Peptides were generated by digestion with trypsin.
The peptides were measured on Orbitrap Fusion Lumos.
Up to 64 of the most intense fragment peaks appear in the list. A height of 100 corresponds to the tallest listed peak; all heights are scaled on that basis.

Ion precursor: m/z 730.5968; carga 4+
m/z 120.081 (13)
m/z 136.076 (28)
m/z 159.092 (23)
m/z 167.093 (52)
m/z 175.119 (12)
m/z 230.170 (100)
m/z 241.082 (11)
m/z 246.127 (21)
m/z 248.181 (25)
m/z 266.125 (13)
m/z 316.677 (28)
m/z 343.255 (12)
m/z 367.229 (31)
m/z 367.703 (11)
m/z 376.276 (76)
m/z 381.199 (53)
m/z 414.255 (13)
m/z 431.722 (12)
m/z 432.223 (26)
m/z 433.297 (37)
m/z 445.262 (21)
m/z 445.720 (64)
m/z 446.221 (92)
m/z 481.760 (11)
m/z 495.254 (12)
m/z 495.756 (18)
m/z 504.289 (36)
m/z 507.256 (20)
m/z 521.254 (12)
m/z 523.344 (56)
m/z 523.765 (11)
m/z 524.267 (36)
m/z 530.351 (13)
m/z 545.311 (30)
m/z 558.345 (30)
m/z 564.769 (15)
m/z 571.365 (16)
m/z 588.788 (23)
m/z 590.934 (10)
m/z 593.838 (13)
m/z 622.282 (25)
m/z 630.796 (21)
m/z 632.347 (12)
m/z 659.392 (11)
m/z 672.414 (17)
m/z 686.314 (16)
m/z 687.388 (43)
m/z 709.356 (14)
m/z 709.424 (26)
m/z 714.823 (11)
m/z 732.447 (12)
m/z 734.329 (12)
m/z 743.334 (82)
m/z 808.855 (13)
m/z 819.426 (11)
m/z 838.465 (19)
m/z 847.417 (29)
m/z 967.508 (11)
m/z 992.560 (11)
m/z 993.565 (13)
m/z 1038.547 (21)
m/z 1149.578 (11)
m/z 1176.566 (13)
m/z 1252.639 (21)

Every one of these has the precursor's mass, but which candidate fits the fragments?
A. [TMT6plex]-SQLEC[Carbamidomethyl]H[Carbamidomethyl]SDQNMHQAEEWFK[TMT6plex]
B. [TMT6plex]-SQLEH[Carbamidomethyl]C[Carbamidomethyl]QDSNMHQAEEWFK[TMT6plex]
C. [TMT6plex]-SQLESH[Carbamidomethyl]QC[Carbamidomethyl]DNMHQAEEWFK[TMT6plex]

[TMT6plex]-SQLEC[Carbamidomethyl]H[Carbamidomethyl]SDQNMHQAEEWFK[TMT6plex], candidate A.

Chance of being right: 90%
Ions assigned: 120.081 (imm F) | 159.092 (imm W) | 230.170 (whole tag) | 376.276 (y_1+) | 445.262 (b_2+) | 521.254 (b_6++) | 523.344 (y_2+) | 530.351 (a_3+) | 558.345 (b_3+) | 564.769 (b_7++) | 622.282 (b_8++) | 659.392 (a_4+) | 686.314 (b_9++) | 687.388 (b_4+) | 709.424 (y_3+) | 734.329 (b_10-H2O++) | 743.334 (b_10++) | 808.855 (b_11++) | 819.426 (a_5+) | 838.465 (y_4+) | 847.417 (b_5+) | 967.508 (y_5+) | 1038.547 (y_6+) | 1149.578 (y_7-NH3+)